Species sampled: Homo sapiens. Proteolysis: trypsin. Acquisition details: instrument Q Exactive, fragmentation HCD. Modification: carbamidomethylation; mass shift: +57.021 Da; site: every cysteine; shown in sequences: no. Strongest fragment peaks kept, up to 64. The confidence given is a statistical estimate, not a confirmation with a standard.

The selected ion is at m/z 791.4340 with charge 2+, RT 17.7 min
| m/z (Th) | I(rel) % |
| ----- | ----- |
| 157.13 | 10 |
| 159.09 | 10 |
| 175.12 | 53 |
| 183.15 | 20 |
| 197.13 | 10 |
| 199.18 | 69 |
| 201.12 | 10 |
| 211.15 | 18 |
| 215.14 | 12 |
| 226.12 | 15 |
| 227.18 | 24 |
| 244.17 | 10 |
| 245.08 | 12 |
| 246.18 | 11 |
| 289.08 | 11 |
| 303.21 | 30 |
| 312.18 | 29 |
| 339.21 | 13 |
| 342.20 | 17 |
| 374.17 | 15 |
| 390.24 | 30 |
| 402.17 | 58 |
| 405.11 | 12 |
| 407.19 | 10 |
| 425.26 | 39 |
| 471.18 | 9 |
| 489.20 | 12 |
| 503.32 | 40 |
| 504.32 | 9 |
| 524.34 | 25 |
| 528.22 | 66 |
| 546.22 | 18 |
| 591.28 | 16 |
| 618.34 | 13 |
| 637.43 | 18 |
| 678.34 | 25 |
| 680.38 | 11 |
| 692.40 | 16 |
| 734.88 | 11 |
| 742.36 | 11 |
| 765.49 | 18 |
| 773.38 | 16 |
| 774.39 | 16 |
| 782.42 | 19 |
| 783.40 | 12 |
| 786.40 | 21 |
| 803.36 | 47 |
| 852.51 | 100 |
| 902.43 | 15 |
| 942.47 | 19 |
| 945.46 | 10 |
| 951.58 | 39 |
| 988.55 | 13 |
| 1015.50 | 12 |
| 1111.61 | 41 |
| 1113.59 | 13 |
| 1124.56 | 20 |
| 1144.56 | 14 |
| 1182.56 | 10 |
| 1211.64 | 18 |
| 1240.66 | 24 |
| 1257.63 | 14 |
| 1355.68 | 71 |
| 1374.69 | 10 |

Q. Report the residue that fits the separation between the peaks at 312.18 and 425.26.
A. Spacing 113.08 -> leucine or isoleucine (L/I), residue mass 113.08.

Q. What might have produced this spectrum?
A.
1. LIDECVSQIVLHR, 0.90

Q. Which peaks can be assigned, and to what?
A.
ion	m/z
y1	175.12
a2	199.18
b2	227.18
internal DE	245.08
y2	312.18
b3	342.20
y3	425.26
y4	524.34
y5	637.43
y11²⁺	678.34
y12²⁺	734.88
y6	765.49
precursor-H2O²⁺	782.42
y7	852.51
y8	951.58
y9	1111.61
y10	1240.66
y11	1355.68

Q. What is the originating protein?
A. Protein diaphanous homolog 3 (DIAPH3, Q9NSV4), residues 460 to 472.

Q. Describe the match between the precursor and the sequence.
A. The calculated m/z is 791.4245, so the error is +12.0 ppm.

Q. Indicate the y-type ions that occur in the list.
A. y1, y2, y3, y4, y5, y6, y7, y8, y9, y10, y11 and y12.